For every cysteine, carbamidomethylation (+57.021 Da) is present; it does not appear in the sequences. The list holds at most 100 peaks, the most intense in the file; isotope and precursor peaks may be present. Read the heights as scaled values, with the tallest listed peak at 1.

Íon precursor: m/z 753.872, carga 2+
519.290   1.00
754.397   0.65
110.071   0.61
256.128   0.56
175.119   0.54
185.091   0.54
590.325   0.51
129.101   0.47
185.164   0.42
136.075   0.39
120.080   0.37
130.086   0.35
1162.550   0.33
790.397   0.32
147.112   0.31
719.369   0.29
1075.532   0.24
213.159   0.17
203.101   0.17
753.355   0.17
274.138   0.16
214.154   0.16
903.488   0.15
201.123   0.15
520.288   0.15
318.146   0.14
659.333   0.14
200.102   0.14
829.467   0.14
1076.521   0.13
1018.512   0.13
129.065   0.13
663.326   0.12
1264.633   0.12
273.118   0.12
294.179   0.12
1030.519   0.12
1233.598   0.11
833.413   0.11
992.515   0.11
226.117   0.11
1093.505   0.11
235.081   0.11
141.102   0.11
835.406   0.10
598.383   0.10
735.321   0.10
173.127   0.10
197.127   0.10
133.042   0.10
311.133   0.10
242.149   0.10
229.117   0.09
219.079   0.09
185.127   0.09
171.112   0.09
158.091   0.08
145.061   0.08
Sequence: TTAASGDLAQ(+0.98)APGAFK, 0.99
Modified residues: deamidation on Q10; Chemical formula: C65H103N17O24; Theoretical neutral mass: 1505.7362 Da; Bonds covered: 12 of 15; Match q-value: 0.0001; Protein match: Microtubule-associated protein 2 (Map2, P20357); Taxon: Mus musculus; Precursor neutral mass: 1505.729 Da; Residues whose order the peaks leave open: P12-A14
Fragment annotation: 147.112 is y1, 294.179 is y2, 519.290 is y5, 590.325 is y6, 719.369 is y7, 790.397 is y8, 903.488 is y9, 1018.512 is y10, 1075.532 is y11, 1162.550 is y12, 1233.598 is y13, 203.101 is b2, 274.138 is b3, 129.101 is y1-H2O, 130.086 is y1-NH3, 185.091 is b2-H2O, 256.128 is b3-H2O, 129.065 is internal GA, 145.061 is internal SG, 185.127 is internal LA, 201.123 is internal DL-CO, 226.117 is internal APG, 229.117 is internal DL, 120.080 is F immonium

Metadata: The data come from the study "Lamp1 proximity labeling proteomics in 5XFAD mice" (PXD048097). In terms of species, the sample is from Mus musculus. Sample conditions: treatment: proximity labeling with Lamp1 bait. The digestion used trypsin. Fragmentation by HCD; spectra measured on Q Exactive.